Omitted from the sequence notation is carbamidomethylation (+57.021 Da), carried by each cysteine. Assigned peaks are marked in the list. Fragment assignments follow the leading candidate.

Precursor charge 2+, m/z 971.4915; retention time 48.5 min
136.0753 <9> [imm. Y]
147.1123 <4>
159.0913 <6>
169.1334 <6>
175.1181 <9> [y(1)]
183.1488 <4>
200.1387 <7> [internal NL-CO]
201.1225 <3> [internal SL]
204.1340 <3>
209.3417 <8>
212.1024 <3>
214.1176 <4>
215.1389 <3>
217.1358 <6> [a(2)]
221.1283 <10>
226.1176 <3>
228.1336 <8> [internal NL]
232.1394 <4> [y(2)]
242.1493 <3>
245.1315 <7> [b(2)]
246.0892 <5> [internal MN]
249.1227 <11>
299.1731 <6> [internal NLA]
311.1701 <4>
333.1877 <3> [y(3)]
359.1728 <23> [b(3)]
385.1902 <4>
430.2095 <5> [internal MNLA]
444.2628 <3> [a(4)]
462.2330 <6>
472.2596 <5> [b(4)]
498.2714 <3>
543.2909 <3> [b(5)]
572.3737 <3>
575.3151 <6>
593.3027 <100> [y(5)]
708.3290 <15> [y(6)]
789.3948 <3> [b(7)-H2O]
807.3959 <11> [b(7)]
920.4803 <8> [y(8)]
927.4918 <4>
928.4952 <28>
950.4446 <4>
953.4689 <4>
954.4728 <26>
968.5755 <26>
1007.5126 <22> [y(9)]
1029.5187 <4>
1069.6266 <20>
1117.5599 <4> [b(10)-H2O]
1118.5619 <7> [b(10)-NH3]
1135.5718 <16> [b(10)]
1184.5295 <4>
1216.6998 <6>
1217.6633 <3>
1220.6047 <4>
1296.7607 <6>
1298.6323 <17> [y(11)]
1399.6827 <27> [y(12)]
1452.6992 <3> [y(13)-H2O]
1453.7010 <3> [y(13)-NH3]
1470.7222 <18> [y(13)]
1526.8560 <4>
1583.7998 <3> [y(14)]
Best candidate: LMNLATYQSLVDPYTGR [near certain]
Modifications: none
Theoretical neutral mass: 1940.9666 Da
Matched intensity: 60%
From protein: DNA helicase (TGGT1_219700, S7V296)
Taxon: Toxoplasma gondii
Order not fixed by the main ion series: L1-M2, P13-Y14

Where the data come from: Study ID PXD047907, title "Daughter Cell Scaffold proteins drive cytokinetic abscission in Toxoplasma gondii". The biological source of the sample is Toxoplasma gondii GT1. Experimental condition: material: tachyzoites. The digest was prepared with trypsin. Spectra from Q Exactive.